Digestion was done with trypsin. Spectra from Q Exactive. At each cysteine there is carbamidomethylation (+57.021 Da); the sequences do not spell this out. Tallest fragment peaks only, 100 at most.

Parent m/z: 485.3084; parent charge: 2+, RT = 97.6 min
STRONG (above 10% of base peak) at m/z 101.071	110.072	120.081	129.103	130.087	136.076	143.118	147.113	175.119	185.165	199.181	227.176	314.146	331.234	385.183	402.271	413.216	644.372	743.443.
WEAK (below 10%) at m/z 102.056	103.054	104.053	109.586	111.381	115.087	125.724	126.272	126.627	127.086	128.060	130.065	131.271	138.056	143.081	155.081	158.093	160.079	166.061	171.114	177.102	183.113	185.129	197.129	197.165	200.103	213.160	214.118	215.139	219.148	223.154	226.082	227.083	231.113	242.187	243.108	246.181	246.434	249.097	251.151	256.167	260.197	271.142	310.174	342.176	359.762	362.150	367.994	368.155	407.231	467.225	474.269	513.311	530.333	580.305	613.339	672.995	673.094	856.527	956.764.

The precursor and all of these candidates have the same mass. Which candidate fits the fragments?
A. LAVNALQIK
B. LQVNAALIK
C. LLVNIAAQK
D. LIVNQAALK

D, peptide LIVNQAALK. Matches among the b and y ions: 4 for A, 3 for B, 6 for C and 9 for D.

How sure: 99%
Peaks accounted for:
101.071  imm Q
129.103  y1-H2O
130.087  y1-NH3
147.113  y1
199.181  a2
227.176  b2
242.187  y2-H2O
256.167  int(AAL)
260.197  y2
271.142  int(QAA)
314.146  int(NQA)
331.234  y3
342.176  int(VNQ)
385.183  int(NQAA)
402.271  y4
413.216  int(VNQA)
530.333  y5
644.372  y6
743.443  y7
856.527  y8